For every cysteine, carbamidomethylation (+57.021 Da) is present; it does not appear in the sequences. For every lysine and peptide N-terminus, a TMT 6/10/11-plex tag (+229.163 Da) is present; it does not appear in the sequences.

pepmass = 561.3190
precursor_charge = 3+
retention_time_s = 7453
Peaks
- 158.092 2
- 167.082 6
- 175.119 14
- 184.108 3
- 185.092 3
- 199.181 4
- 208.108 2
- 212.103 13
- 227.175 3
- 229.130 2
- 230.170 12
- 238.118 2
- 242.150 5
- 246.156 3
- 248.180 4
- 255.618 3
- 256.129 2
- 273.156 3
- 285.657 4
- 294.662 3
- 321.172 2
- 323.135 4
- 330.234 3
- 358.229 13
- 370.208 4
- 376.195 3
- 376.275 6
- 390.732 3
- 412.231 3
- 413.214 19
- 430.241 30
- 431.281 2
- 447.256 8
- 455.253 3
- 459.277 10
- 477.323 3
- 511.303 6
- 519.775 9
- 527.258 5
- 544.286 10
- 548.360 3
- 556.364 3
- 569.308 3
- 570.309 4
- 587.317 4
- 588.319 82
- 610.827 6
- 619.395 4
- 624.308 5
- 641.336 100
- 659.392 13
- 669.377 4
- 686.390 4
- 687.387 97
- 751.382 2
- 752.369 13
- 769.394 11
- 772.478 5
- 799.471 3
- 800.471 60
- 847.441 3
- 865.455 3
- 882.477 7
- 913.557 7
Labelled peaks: {"158.092": "y1-NH3", "167.082": "internal PS-H2O", "175.119": "y1", "184.108": "internal PN-CO", "185.092": "internal PS", "199.181": "internal LL-CO", "212.103": "internal PN", "227.175": "internal LL", "229.130": "y2-NH3", "230.170": "intact tag", "238.118": "internal PSA-H2O", "242.150": "internal LQ", "246.156": "y2", "256.129": "internal PSA", "321.172": "y6++", "330.234": "a1", "358.229": "b1", "376.195": "y7-H2O++", "412.231": "y4-H2O", "413.214": "y4-NH3", "430.241": "y4", "431.281": "a2", "459.277": "b2", "527.258": "y5-NH3", "544.286": "y5", "570.309": "b3-H2O", "588.319": "b3", "624.308": "y6-NH3", "641.336": "y6", "659.392": "a4", "669.377": "b4-H2O", "687.387": "b4", "751.382": "y7-H2O", "752.369": "y7-NH3", "769.394": "y7", "772.478": "a5", "800.471": "b5", "865.455": "y8-NH3", "882.477": "y8", "913.557": "b6"}
Possible peptides:
  QTEVLLQPNPSAR - high
Modified residues: only the fixed ones
Calculated mass: 1680.9362 Da
Precursor mass error: -0.6 ppm
Backbone bonds with an ion: 11 of 12
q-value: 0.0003
Taxon: Homo sapiens
Residues whose order the peaks leave open: P10-S11

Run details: The sample analysed here came from Homo sapiens. Conditions of this sample: material: lung tissue; clinical group: never-smoker lung adenocarcinoma without EGFR or ALK alteration; extract: tryptic peptides, high-pH reversed-phase fraction, global proteome; fraction: 12. Enzyme: trypsin. The measurements used Q Exactive as the mass spectrometer and HCD for fragmentation.